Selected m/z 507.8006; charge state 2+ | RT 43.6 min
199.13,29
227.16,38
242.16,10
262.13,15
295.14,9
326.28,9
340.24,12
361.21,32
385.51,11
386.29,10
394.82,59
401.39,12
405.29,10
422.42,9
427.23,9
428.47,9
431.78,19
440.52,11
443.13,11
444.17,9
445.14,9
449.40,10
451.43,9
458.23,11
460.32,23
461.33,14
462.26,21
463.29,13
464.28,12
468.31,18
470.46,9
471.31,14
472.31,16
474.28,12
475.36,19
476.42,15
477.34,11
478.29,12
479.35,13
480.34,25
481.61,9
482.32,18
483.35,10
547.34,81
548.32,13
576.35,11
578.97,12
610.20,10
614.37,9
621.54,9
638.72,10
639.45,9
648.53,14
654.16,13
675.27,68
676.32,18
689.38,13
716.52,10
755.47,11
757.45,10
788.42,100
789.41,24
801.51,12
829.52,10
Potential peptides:
1) LLLQSVGER, 0.99
Modifications: none
Monoisotopic mass: 1013.5869 Da
Precursor error: -0.3 ppm
Matched intensity: 46%
Cleavages seen: 5 of 8
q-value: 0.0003
Species: Trypanosoma cruzi
Neutral mass: 1013.587 Da
Order taken from the database: G7-R9
Marked peaks:
ion	m/z
a2	199.13
b2	227.16
b3	340.24
y3	361.21
y7^2	394.82
y4	460.32
b4	468.31
y5	547.34
y5 13C	548.32
y6	675.27
y6 13C	676.32
y7	788.42
y7 13C	789.41

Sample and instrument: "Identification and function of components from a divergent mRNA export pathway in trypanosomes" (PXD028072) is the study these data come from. Organism of origin: Trypanosoma cruzi Dm28c. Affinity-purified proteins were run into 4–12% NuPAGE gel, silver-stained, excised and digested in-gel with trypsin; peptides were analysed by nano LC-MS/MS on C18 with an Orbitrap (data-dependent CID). Recorded for this sample: strain: Dm28c; genotype: wild type. Peptides were produced with trypsin as the protease. The mass spectrometer was LTQ Orbitrap XL ETD. Fragment m/z values are accurate only to about 0.5.